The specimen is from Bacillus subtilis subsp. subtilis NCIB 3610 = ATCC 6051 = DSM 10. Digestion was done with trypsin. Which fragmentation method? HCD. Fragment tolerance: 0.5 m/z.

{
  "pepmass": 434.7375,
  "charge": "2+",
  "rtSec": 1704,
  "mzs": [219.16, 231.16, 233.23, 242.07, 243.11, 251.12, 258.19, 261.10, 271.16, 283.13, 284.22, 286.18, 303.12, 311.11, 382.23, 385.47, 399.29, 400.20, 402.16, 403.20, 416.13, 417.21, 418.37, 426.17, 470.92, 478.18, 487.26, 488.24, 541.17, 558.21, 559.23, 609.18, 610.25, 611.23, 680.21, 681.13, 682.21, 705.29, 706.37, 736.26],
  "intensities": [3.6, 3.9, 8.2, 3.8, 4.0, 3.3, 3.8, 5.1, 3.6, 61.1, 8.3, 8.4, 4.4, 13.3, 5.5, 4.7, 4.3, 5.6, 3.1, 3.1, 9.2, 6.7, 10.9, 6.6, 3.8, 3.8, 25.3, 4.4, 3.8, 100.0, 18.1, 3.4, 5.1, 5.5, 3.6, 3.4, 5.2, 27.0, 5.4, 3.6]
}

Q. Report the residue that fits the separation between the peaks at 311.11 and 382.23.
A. Gap 71.12: alanine (A), residue mass 71.04.

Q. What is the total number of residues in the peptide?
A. Residue count: 7.

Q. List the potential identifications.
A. YFAAIQR
P(correct): 0.99

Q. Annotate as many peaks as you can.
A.
283.13,a2
286.18,y2-NH3
303.12,y2
311.11,b2
382.23,b3
416.13,y3
487.26,y4
488.24,y4 isotope
541.17,y5-NH3
558.21,y5
559.23,y5 isotope
705.29,y6
706.37,y6 isotope